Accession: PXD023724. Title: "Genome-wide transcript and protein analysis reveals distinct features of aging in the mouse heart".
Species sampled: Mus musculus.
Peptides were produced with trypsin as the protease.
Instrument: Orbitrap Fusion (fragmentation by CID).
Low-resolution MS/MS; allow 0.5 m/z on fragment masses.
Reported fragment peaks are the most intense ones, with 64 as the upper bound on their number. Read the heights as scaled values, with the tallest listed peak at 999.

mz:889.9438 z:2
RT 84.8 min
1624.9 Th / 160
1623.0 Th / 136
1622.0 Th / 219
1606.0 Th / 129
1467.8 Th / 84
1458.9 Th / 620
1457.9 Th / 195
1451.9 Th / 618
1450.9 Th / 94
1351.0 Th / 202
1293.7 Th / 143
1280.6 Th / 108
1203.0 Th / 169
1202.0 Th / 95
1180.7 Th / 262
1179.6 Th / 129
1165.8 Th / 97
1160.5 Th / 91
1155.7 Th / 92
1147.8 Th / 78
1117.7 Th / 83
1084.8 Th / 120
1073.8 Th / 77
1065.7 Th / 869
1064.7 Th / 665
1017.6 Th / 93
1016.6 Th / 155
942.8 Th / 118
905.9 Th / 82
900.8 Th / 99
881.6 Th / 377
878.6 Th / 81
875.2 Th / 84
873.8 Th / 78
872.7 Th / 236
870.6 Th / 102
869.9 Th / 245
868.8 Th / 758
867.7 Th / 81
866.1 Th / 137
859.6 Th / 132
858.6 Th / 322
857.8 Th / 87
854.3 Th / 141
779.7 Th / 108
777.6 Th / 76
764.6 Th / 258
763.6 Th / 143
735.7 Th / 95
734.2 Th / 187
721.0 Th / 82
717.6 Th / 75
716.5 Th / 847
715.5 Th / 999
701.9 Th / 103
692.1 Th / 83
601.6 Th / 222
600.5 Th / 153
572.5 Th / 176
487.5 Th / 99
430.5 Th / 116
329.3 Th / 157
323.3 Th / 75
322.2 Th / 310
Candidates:
1) (+229.16)-VTGLYEGN(+0.98)TYEFR - confident, 99%
Mods: a TMT 6/10/11-plex tag on the N-terminus and deamidation on N8
Chemical formula: C78[13C]4H120N17[15N]O26
Monoisotopic mass: 1777.8726 Da
Mass error: +0.3 ppm
Share of listed intensity explained: 27%
Backbone bonds with an ion: 8 of 12
Labelled peaks: y5 (715.5), b8 (1064.7), y2 (322.2), b11 (1457.9), a4 (572.5), b1 (329.3), y8 (1016.6), b4 (600.5), b5 (763.6), y9 (1179.6), b2 (430.5), b3 (487.5), b9 (1165.8), y12 (1450.9), y8 iso1 (1017.6), b9-H2O (1147.8)